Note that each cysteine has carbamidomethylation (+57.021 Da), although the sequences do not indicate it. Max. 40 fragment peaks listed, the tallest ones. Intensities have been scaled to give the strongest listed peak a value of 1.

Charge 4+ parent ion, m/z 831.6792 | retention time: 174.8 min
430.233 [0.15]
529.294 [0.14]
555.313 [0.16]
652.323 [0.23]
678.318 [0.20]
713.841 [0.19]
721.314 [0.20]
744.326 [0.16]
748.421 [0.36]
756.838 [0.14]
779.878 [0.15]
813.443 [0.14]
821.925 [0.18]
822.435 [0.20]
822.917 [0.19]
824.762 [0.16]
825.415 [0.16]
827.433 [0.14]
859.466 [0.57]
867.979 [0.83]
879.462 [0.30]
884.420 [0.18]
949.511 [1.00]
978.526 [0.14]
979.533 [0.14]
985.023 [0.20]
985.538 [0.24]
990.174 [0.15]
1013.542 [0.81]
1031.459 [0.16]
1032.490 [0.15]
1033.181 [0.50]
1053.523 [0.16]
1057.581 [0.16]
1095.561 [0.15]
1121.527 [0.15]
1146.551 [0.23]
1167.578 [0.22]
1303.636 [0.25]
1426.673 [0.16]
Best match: LLEGDRGPNTGGMGAYAPAPLLDAEGLEQVRR, high, 90%
Modifications: none | Chemical formula: C142H231N43O47S | Error: +4.5 ppm | Explained intensity: 59% | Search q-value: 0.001 | Stretches of unproven order: G4-T10, P18-A19, P20-D23, A24-R32
Fragment matches:
430.233 [0.15] "?"
529.294 [0.14] "y9^2+"
555.313 [0.16] "y15^3+"
652.323 [0.23] "?"
678.318 [0.20] "b14^2+"
713.841 [0.19] "b15^2+"
721.314 [0.20] "?"
744.326 [0.16] "?"
748.421 [0.36] "y13^2+"
756.838 [0.14] "?"
779.878 [0.15] "?"
813.443 [0.14] "?"
821.925 [0.18] "?"
822.435 [0.20] "?"
822.917 [0.19] "?"
824.762 [0.16] "?"
825.415 [0.16] "?"
827.433 [0.14] "p-NH3^4+"
859.466 [0.57] "y16-NH3^2+"
867.979 [0.83] "y16^2+"
879.462 [0.30] "?"
884.420 [0.18] "?"
949.511 [1.00] "y17^2+"
978.526 [0.14] "?"
979.533 [0.14] "?"
985.023 [0.20] "y18^2+"
985.538 [0.24] "?"
990.174 [0.15] "y29^3+"
1013.542 [0.81] "y19^2+"
1031.459 [0.16] "?"
1032.490 [0.15] "?"
1033.181 [0.50] "y30^3+"
1053.523 [0.16] "b10"
1057.581 [0.16] "y9"
1095.561 [0.15] "?"
1121.527 [0.15] "?"
1146.551 [0.23] "?"
1167.578 [0.22] "b12"
1303.636 [0.25] "?"
1426.673 [0.16] "b15"

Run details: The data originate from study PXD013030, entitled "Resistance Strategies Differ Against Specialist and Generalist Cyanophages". The peptides come from proteins digested with trypsin. These are HCD spectra acquired on Q Exactive.